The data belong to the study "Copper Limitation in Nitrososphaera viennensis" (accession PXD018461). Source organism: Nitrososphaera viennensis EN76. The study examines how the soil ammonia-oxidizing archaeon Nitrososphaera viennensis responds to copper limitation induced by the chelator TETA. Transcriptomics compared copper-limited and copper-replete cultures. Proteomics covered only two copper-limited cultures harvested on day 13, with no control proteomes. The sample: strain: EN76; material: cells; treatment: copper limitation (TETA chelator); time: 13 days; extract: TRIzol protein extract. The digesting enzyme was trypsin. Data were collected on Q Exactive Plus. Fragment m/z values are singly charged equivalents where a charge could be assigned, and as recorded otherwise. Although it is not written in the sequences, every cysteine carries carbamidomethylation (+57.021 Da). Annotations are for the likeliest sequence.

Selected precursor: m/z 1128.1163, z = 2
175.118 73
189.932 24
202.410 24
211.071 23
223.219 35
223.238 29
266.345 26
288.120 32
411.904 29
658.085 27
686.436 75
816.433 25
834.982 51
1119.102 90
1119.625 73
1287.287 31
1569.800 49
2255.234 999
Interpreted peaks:
175.12,y1
686.44,y5
834.98,y14++
1119.10,parent-H2O++
1569.80,b15
2255.23,parent
Possible sequences:
* EGATLDDILGLKVEDLLERR (0.60)
Precursor neutral mass: 2254.218 Da